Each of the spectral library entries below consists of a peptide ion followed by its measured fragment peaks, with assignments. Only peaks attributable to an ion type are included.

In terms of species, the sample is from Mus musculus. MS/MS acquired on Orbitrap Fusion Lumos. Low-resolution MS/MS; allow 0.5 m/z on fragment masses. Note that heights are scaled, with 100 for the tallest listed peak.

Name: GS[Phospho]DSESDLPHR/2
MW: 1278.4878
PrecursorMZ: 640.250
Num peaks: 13
157.04 5 y1-H2O
175.13 12 y1
225.11 4 b2
242.07 7 b3-H3PO4
329.13 5 b4-H3PO4
392.17 4 y3-NH3
409.26 13 y3
410.20 4 y3 isotope
522.38 12 y4
591.56 100 p-H3PO4 2+
637.33 4 y5
724.41 8 y6
940.50 3 y8
Assignment confidence: 0.95

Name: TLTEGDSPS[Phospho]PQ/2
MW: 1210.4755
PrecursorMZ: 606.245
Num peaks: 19
129.15 4 y1-H2O
130.13 5 y1-NH3
147.07 15 y1
187.14 100 a2
215.12 33 b2
227.09 7 y2-NH3
244.15 60 y2
288.13 4 a3
298.21 6 b3-H2O
313.22 13 y3-H3PO4
316.18 7 b3
410.25 49 y4-H3PO4
490.17 3 y4-H2O
497.35 6 y5-H3PO4
508.27 5 y4
669.34 7 y7-H3PO4
670.33 4 y7-H3PO4 isotope
798.37 4 y8-H3PO4
899.35 4 y9-H3PO4
Assignment confidence: 0.99